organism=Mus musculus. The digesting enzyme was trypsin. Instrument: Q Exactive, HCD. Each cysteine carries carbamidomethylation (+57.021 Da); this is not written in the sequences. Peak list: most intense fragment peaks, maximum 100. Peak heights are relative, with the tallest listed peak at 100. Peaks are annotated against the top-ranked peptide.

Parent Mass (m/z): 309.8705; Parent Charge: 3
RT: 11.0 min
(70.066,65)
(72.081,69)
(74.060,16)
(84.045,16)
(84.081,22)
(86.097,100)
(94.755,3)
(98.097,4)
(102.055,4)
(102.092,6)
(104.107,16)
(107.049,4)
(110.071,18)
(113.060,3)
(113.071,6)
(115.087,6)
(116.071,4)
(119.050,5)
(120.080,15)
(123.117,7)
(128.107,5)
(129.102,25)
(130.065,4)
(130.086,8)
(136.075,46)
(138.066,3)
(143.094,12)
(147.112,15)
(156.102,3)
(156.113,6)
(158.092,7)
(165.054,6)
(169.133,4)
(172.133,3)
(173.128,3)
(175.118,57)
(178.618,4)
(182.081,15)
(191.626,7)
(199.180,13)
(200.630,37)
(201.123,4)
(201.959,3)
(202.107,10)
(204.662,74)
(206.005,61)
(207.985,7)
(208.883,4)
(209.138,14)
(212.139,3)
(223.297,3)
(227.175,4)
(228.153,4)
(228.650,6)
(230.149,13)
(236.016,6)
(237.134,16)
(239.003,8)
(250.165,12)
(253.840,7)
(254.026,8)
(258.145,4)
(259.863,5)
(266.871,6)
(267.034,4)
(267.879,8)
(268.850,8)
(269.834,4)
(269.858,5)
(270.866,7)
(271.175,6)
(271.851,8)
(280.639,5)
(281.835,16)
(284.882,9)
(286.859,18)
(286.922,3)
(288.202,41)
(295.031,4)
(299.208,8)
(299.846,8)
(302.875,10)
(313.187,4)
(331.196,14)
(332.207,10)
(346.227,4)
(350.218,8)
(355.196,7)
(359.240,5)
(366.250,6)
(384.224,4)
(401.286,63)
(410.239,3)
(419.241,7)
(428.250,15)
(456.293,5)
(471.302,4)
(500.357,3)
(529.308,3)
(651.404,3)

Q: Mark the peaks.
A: 175.118 y1, 288.202 y2, 401.286 y3, 500.357 y4, 299.208 y5 2+, 230.149 b2, 331.196 b3, 428.250 b4, 158.092 y1-NH3, 271.175 y2-NH3, 212.139 b2-H2O, 313.187 b3-H2O, 410.239 b4-H2O, 74.060 a1, 70.066 immonium P, 72.081 immonium V, 84.081 immonium K-NH3, 86.097 immonium L/I

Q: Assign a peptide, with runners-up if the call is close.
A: TKTPVLIR
Confidence: 0.99

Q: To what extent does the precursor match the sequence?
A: Taking 309.8710 as the calculated m/z, the error equals -1.8 ppm.

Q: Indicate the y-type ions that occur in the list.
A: y1, y2, y3, y4 and y5.

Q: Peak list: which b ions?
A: b2, b3 and b4.

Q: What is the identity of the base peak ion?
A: The peak at m/z 86.097 is assigned to immonium L/I, which represents the immonium ion of leucine or isoleucine.